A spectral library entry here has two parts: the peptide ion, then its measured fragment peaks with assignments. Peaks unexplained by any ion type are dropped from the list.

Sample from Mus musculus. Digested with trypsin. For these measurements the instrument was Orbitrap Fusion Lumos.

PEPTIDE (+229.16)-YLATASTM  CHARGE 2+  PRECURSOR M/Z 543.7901
919.510(1) "b7-H2O"
836.473(8) "b6"
818.463(26) "b6-H2O"
808.478(5) "a6"
749.441(23) "b5"
731.431(12) "b5-H2O"
721.446(9) "a5"
678.404(74) "b4"
660.394(44) "b4-H2O"
650.409(13) "a4"
577.356(100) "b3"
549.361(9) "a3"
506.319(80) "b2"
478.324(12) "a2"
393.235(58) "b1"
365.240(15) "a1"
320.128(3) "y3-H2O"
251.106(22) "y2"
233.096(5) "y2-H2O"
230.171(40) "cleaved tag"
189.088(7) "internal ST"
173.093(3) "internal AT"
171.077(10) "internal ST-H2O"
161.093(8) "internal ST-CO"
159.077(2) "internal AS"
155.082(4) "internal AT-H2O"
150.059(49) "y1"
145.098(3) "internal AT-CO"
141.066(3) "internal AS-H2O"
136.076(11) "imm(Y)"
Certainty: 0.99

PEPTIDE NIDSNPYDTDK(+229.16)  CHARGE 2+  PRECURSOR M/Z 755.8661
1283.598(2) "y9"
1168.568(4) "y8"
1081.535(2) "y7"
1064.511(2) "y7-NH3"
967.493(52) "y6"
949.482(7) "y6-H2O"
870.441(24) "y5"
852.431(3) "y5-H2O"
707.378(43) "y4"
689.368(7) "y4-H2O"
592.351(50) "y3"
592.227(2) "internal PYDTD"
574.340(2) "y3-H2O"
491.303(20) "y2"
484.251(4) "y6++"
477.199(2) "internal PYDT"
475.246(2) "y6-H2O++"
474.278(2) "y2-NH3"
430.193(2) "b4"
414.162(1) "internal DSNP"
412.183(5) "b4-H2O"
376.276(70) "y1"
376.151(10) "internal PYD"
359.250(2) "y1-NH3"
343.162(11) "b3"
326.135(8) "b3-NH3"
325.151(3) "b3-H2O"
317.110(3) "internal DSN"
316.151(2) "internal IDS"
299.099(5) "internal DSN-H2O"
298.140(2) "internal IDS-H2O"
279.098(2) "internal YD"
261.124(5) "internal PY"
233.129(19) "internal PY-CO"
230.170(49) "cleaved tag"
229.119(5) "internal ID"
228.135(31) "b2"
212.103(3) "internal NP"
211.108(8) "b2-NH3"
203.066(5) "internal DS"
202.082(4) "internal SN"
201.124(3) "internal ID-CO"
200.140(100) "a2"
185.056(3) "internal DS-H2O"
184.072(8) "internal SN-H2O"
175.071(2) "internal DS-CO"
136.076(6) "imm(Y)"
Certainty: 0.99

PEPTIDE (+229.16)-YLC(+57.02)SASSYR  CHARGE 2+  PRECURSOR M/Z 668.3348
998.483(6) "b7"
980.472(9) "b7-H2O"
970.486(6) "a7"
943.431(21) "y8"
911.450(11) "b6"
893.439(8) "b6-H2O"
883.456(3) "a6"
830.347(15) "y7"
824.418(17) "b5"
813.320(3) "y7-NH3"
806.408(3) "b5-H2O"
796.425(6) "a5"
753.382(23) "b4"
735.372(6) "b4-H2O"
725.387(4) "a4"
670.317(12) "y6"
666.350(18) "b3"
659.327(4) "precursor-H2O++"
638.354(5) "a3"
583.285(5) "y5"
512.248(3) "y4"
506.319(23) "b2"
495.221(4) "y4-NH3"
478.324(5) "a2"
425.215(5) "y3"
408.188(6) "y3-NH3"
393.234(32) "b1"
365.240(22) "a1"
338.183(7) "y2"
321.157(13) "y2-NH3"
319.108(4) "internal C(+57.02)SA"
301.097(4) "internal C(+57.02)SA-H2O"
230.171(100) "cleaved tag"
175.119(61) "y1"
158.093(23) "y1-NH3"
157.109(3) "y1-H2O"
136.076(40) "imm(Y)"
133.043(10) "imm(C(cam))"
Certainty: 0.99